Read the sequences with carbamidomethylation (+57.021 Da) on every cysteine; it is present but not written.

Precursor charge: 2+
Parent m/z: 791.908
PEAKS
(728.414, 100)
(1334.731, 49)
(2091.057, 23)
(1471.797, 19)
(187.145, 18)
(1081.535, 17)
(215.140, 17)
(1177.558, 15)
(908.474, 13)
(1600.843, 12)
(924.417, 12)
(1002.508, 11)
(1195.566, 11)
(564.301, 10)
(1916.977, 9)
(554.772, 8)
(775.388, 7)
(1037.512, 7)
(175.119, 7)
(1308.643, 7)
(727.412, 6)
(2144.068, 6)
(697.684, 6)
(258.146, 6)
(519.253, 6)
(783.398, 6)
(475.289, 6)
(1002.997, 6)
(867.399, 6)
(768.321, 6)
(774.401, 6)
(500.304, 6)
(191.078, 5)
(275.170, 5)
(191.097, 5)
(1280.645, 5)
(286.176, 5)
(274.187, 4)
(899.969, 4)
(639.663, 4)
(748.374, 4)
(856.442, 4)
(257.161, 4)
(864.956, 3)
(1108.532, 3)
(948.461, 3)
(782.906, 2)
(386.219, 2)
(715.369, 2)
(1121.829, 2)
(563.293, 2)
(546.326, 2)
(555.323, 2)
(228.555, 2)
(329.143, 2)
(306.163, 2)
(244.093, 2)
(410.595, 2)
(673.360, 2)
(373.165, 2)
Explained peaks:
ion	m/z
y(2) +QK	275.170
y(4) +SI	475.289
y(5) +A	546.326
b(6)	768.321
b(7) +V	867.399
b(8) +G	924.417
b(9) 2+ +I	519.253
b(10) +A	1108.532
b(10) 2+	554.772
b(11) +S	1195.566
b(12) +I	1308.643
y(2)-H2O	257.161
y(2)-NH3	258.146
b(11)-H2O	1177.558
p-H2O 2+	782.906
p-NH3 2+	783.398
Top hit: HRDCAQVGIASIQK
Chance of being right: 0.99
Calculated monoisotopic mass: 1581.8046 Da | Matched intensity: 20% | Protein match: Bifunctional protein FolD (folD, A0ABY3YZT5) | Protein positions: 54-67 | Species: Streptomyces rimosus | Residues whose order the peaks leave open: H1-Q6, Q13-K14

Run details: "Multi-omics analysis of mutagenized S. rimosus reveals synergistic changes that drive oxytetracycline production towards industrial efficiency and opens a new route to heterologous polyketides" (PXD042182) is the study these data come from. The sample originates from Streptomyces rimosus subsp. rimosus. The sample: material: cells. Enzyme used for proteolysis: trypsin. Source instrument: Q Exactive HF. Fragments with a clear isotope pattern were recalculated as singly charged ions.